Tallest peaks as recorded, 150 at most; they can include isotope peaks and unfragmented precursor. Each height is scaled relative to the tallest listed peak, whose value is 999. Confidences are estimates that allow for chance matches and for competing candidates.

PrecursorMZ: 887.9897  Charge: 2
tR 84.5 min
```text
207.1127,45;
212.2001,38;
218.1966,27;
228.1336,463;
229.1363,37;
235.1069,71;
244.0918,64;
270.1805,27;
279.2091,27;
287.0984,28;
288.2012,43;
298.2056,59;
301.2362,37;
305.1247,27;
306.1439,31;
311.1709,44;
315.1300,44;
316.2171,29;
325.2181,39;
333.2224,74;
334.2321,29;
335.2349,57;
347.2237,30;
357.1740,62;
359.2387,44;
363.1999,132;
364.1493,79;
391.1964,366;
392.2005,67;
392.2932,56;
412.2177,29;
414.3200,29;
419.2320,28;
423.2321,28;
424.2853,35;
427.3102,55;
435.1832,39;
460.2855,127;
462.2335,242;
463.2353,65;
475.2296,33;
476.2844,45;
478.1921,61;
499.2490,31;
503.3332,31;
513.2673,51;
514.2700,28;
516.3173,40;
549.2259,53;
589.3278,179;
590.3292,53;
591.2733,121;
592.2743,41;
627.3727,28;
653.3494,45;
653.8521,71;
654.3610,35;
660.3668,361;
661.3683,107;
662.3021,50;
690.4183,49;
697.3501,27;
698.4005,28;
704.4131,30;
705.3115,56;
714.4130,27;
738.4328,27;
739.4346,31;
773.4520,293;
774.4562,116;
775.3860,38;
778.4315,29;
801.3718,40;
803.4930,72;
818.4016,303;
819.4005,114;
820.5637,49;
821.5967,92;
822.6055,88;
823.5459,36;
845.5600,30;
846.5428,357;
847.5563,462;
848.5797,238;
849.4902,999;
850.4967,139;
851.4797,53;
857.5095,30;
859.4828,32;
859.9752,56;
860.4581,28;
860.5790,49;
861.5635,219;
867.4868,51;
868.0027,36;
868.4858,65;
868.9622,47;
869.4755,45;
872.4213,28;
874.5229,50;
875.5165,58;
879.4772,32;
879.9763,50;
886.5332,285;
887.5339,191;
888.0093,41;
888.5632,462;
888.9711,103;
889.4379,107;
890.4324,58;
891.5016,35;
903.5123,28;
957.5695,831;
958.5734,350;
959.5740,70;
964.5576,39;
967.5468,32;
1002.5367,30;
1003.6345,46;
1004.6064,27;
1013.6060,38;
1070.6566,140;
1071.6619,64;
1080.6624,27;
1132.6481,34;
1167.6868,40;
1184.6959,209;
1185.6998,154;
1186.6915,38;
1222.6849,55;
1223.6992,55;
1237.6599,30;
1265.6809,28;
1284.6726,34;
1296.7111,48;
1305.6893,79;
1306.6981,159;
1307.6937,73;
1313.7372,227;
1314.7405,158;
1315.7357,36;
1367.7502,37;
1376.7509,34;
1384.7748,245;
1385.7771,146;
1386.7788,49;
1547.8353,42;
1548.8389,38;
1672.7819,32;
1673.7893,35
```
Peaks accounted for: y2 +LR 288.2012 | y3 +A 359.2387 | y4 +T 460.2855 | y5 +E 589.3278 | y6 +A 660.3668 | y7 +L 773.4520 | y9 +AL 957.5695 | y10 +I 1070.6566 | y11 +N 1184.6959 | y12 +E 1313.7372 | y13 +A 1384.7748 | y14 +Y 1547.8353 | b2 +[+43.0058]-LA 228.1336 | b3 +Y 391.1964 | b4 +A 462.2335 | b5 +E 591.2733 | b6 +N 705.3115 | b7 +I 818.4016 | y12-NH3 1296.7111 | y13-NH3 1367.7502 | b7-NH3 801.3718 | a3 363.1999 | precursor-NH3++ 879.4772 | int(AY-CO) 207.1127 | int(AY) 235.1069 | int(EN) 244.0918 | int(AYA) 306.1439 | int(AEN) 315.1300 | int(ENI) 357.1740 | int(YAE) 364.1493 | int(AYAE) 435.1832 | int(YAEN) 478.1921 | b2 isotope 229.1363 | b3 isotope 392.2005 | b4 isotope 463.2353 | y5 isotope 590.3292 | b5 isotope 592.2743 | y6 isotope 661.3683 | y7 isotope 774.4562 | b7 isotope 819.4005 | precursor-NH3++ isotope 879.9763 | y9 isotope 958.5734 | y9 2nd isotope 959.5740 | y10 isotope 1071.6619 | y11 isotope 1185.6998 | y12 isotope 1314.7405 | y12 2nd isotope 1315.7357 | y13 isotope 1385.7771 | y13 2nd isotope 1386.7788 | y14 isotope 1548.8389
Best hit: [+43.0058]-LAYAENIALLAETALR
Certainty: 0.99
Close rivals: none close
Modifications: carbamylation on the N-terminus
Chemical formula: C79H131N21O25
Precursor error: +1.3 ppm
Explained intensity: 48%
Source protein: Phosphoinositide 3-kinase regulatory subunit 4 (PIK3R4, Q99570)
Residues: 480-495
Species: Homo sapiens
Precursor neutral mass: 1773.965 Da
Order taken from the database: L1-A2, A8-L9, L15-R16

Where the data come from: The biological source of the sample is Homo sapiens. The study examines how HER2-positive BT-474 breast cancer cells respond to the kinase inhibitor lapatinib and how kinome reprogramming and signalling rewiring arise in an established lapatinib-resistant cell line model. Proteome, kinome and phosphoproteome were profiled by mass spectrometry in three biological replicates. Sample details: strain: BT-474; material: cultured breast cancer cells; extract: full proteome, hydrophilic strong anion exchange fractionation; fraction: 13. The proteins had been digested by trypsin. Ion dissociation was performed by HCD.